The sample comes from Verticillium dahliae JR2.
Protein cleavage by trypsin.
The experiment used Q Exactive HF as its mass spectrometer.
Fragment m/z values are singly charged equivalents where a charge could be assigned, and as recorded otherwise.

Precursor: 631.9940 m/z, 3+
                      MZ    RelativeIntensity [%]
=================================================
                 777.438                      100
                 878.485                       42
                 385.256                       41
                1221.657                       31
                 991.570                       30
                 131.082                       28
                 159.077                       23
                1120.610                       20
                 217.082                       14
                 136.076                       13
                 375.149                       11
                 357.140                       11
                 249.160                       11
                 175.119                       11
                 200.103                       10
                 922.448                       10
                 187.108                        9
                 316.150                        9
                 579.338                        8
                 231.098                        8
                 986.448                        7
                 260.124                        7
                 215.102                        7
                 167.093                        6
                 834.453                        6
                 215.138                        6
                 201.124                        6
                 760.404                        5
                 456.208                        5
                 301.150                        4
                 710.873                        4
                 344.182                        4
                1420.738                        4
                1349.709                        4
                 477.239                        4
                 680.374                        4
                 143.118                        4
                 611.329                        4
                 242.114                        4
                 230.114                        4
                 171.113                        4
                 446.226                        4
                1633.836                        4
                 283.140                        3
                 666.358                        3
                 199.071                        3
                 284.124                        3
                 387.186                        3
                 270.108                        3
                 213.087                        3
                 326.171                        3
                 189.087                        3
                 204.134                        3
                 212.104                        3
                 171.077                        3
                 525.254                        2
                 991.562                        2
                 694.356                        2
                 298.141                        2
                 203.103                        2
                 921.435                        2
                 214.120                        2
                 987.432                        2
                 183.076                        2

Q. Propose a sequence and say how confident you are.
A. SATDVAQTELTPTH(+57.02)PIR
Estimated probability: 0.90

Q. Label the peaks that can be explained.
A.
y6	777.438
y7	878.485
y3	385.256
y10	1221.657
y8	991.570
a2	131.082
b2	159.077
y9	1120.610
int. TD	217.082
b4	375.149
b4-18	357.140
y1	175.119
int. AQ	200.103
int. DV-28	187.108
int. TDV	316.150
y4	579.338
int. TE	231.098
b3	260.124
int. DV	215.102
int. LT	215.138
y13(2+)	760.404
b5-18	456.208
int. AQT	301.150
y12(2+)	710.873
int. TEL	344.182
y12	1420.738
y11	1349.709
y5	680.374
int. VA-28	143.118
y10(2+)	611.329
b3-18	242.114
int. QT	230.114
int. VA	171.113
int. AQT-18	283.140
y11-18(2+)	666.358
int. TD-18	199.071
int. ATDV	387.186
int. TE-18	213.087
int. TEL-18	326.171
int. TD-28	189.087
int. QT-18	212.104
int. TDV-18	298.141
int. TE-28	203.103

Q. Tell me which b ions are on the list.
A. b2, b3 and b4.